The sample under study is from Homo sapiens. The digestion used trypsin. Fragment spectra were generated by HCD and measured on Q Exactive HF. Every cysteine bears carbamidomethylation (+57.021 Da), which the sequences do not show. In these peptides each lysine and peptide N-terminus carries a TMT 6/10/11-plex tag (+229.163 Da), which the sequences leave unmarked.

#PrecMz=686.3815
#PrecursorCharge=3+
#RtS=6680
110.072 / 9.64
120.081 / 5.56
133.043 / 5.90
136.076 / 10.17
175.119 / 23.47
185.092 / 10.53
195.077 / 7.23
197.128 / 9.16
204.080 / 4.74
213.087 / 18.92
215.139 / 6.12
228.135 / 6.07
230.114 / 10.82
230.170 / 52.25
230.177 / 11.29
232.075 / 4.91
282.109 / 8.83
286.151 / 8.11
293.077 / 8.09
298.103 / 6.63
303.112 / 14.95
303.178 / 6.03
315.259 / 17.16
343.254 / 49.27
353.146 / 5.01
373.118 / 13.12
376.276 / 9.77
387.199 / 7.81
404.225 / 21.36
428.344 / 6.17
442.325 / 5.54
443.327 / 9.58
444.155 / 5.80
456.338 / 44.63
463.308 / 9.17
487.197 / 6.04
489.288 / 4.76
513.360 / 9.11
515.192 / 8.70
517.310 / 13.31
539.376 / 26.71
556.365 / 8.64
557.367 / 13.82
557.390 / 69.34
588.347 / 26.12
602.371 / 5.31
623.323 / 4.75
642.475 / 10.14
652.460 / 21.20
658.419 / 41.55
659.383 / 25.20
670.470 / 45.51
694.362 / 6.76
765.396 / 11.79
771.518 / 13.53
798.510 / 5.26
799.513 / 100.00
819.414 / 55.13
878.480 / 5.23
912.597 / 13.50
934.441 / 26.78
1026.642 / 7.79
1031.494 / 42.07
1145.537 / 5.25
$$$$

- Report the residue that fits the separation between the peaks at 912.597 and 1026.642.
  gap=114.045; residue=asparagine (N); residue mass=114.043

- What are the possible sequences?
  LITIEINPDCAAITQR
Estimated confidence: confident

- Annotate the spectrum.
  133.04 imm C(cam)
175.12 y1
185.09 int PD-CO
197.13 int IT-H2O
204.08 int CA-CO
213.09 int PD
215.14 int IT
228.14 int IN
230.11 int TQ
230.17 intact tag
232.08 int CA
286.15 y2-NH3
303.11 int CAA
303.18 y2
315.26 a1
343.25 b1
373.12 int PDC
387.20 y3-NH3
404.23 y3
428.34 a2
444.16 int PDCA
456.34 b2
515.19 int PDCAA
517.31 y4
539.38 b3-H2O
557.39 b3
588.35 y5
642.48 a4
652.46 b4-H2O
659.38 y6
670.47 b4
771.52 a5
799.51 b5
819.41 y7
912.60 b6
934.44 y8
1026.64 b7
1031.49 y9
1145.54 y10
Probable co-eluting peptide: TYEAALETIQNMSK (3+), giving y1 376.28, y2 463.31, b3 623.32, b4 694.36, b5 765.40, b6 878.48